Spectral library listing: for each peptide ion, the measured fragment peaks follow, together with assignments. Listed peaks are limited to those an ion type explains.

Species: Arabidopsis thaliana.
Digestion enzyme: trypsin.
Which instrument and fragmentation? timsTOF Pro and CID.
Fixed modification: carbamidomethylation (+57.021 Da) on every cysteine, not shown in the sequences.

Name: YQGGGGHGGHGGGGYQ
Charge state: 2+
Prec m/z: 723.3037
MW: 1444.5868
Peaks
275.1055 ; intensité 2 <b2-NH3>
349.1510 ; intensité 3 <b3>
540.2292 ; intensité 3 <b13²⁺>
568.7457 ; intensité 17 <b14²⁺>
577.7463 ; intensité 9 <y14²⁺>
578.2484 ; intensité 12 <y14²⁺ 13C>
650.2808 ; intensité 2 <b15²⁺>
657.2880 ; intensité 3 <b7>
675.2979 ; intensité 2 <y7>
714.3032 ; intensité 2 <b8>
715.2965 ; intensité 7 <y8-NH3>
789.3265 ; intensité 4 <y9>
908.3827 ; intensité 4 <b10>
1022.4235 ; intensité 3 <b12>
1097.4510 ; intensité 2 <y13>
1136.4536 ; intensité 3 <b14>
1154.4769 ; intensité 13 <y14>
1445.6102 ; intensité 100 <parent>
Estimated confidence: very high

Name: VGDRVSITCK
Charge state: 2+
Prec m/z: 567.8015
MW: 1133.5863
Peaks
307.1503 ; intensité 8 <y2>
405.7343 ; intensité 2 <b8-H2O²⁺>
408.1922 ; intensité 5 <y3>
423.2441 ; intensité 1 <y7-H2O²⁺>
432.2401 ; intensité 3 <y7²⁺>
518.2722 ; intensité 2 <y9²⁺>
521.2779 ; intensité 3 <y4>
558.7963 ; intensité 2 <parent-H2O²⁺>
559.2846 ; intensité 1 <parent-NH3²⁺>
597.3104 ; intensité 1 <b6-NH3>
614.3342 ; intensité 4 <b6>
689.3810 ; intensité 2 <y6-H2O>
699.4196 ; intensité 3 <a7>
709.4069 ; intensité 1 <b7-H2O>
727.4159 ; intensité 8 <b7>
800.4763 ; intensité 2 <a8>
810.4459 ; intensité 3 <b8-H2O>
828.4717 ; intensité 11 <b8>
960.5056 ; intensité 3 <y8-H2O>
988.4993 ; intensité 1 <b9>
1035.5414 ; intensité 1 <y9>
1134.6074 ; intensité 100 <parent>
Estimated confidence: very high

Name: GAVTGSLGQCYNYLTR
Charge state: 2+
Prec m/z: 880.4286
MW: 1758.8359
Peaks
276.1729 ; intensité 23 <y2>
368.1949 ; intensité 15 <b5-H2O>
386.2089 ; intensité 7 <b5>
389.2517 ; intensité 13 <y3>
455.2324 ; intensité 6 <b6-H2O>
552.3270 ; intensité 12 <y4>
586.3177 ; intensité 7 <b7>
643.3468 ; intensité 19 <b8>
666.3470 ; intensité 9 <y5>
716.3269 ; intensité 16 <y12²⁺>
771.4171 ; intensité 11 <b9>
816.4124 ; intensité 12 <y14²⁺>
989.4562 ; intensité 21 <y7>
1117.5159 ; intensité 15 <y8>
1174.5493 ; intensité 26 <y9>
1287.6361 ; intensité 9 <y10>
1532.7439 ; intensité 100 <y13>
Estimated confidence: very high